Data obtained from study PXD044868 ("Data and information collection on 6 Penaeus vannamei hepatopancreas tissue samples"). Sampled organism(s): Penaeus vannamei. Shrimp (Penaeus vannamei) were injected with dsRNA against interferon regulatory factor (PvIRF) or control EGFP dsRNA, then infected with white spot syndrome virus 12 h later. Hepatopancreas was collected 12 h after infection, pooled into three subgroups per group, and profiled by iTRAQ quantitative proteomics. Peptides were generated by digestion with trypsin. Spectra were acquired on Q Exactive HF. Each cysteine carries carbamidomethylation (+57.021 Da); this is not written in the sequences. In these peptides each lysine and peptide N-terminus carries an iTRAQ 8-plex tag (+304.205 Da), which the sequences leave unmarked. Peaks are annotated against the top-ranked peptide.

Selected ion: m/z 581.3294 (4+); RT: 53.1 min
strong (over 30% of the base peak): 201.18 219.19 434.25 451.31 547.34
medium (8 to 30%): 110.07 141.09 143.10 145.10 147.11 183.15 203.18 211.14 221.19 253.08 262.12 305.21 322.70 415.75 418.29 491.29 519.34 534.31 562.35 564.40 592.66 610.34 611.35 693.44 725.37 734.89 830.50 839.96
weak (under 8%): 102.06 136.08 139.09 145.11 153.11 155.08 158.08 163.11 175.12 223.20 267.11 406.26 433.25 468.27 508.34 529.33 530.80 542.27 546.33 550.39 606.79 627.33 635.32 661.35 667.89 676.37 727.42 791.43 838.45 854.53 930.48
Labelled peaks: 451.31 [y1 +K]; 564.40 [y2 +I]; 693.44 [y3 +E]; 830.50 [y4 +H]; 415.75 [y4 2+]; 530.80 [y6 2+ +TE]; 661.35 [y8 2+ +NF]; 734.89 [y9 2+ +F]; 791.43 [y10 2+ +L]; 839.96 [y11 2+ +P]; 592.66 [y12 3+ +P]; 434.25 [b1 +E]; 547.34 [b2 +L]; 854.53 [b5 +PPL]; 529.33 [b2-H2O]; 406.26 [a1]; 519.34 [a2]; 183.15 [int LP-CO]; 211.14 [int LP]; 262.12 [int FN]; 267.11 [int EH]; 102.06 [imm. E]; 110.07 [imm. H]
Ranking:
#1 ELPPLFNFTEHEIK (high)
PTMs: only the fixed ones
Formula: C95[13C]14H168N24[15N]2O29
Monoisotopic mass: 2321.2881 Da
Error: +0.2 ppm
Intensity explained: 52%
Backbone bonds with an ion: 11 of 13
Taxon: Penaeus vannamei
Order taken from the database: N7-F8, T9-E10